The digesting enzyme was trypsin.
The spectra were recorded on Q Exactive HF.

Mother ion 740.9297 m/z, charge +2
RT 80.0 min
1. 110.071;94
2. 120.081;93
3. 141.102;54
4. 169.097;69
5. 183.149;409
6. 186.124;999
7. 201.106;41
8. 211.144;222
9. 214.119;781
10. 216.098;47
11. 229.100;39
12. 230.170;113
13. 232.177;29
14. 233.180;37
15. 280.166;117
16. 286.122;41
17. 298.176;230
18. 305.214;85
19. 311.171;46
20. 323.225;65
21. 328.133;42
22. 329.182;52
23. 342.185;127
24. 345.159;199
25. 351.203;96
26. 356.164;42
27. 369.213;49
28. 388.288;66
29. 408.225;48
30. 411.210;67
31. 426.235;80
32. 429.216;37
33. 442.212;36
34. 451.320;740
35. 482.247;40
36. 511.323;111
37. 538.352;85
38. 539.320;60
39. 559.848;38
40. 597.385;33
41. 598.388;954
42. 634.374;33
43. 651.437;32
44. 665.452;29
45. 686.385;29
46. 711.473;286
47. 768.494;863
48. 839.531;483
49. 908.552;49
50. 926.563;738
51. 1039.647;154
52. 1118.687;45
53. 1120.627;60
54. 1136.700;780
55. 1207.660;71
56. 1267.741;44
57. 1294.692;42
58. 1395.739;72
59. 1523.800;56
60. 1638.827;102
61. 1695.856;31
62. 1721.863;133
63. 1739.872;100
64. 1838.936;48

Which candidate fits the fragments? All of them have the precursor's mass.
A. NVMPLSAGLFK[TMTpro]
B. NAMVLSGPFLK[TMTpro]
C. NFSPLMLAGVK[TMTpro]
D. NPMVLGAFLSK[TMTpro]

A; NVMPLSAGLFK[TMTpro].

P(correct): 99%
Peak assignments:
ion	m/z
y1+	451.320
y2+	598.388
y3+	711.473
y4+	768.494
y5+	839.531
y6+	926.563
y7+	1039.647
y8+	1136.700
y9+	1267.741
y9++	634.374
b2+	214.119
b3+	345.159
b4+	442.212
y6-H2O+	908.552
y7-H2O++	511.323
y8-H2O+	1118.687
y8-H2O++	559.848
b3-NH3+	328.133
a2+	186.124
internal PL-CO	183.149
internal MP-CO	201.106
internal PL	211.144
internal SAG	216.098
internal MP	229.100
internal PLS-H2O	280.166
internal PLS	298.176
internal LSAG	329.182
internal MPL	342.185
internal PLSA	369.213
internal PLSAG	426.235
internal MPLS	429.216
internal PLSAGL	539.320
immonium F	120.081
tag ion	305.214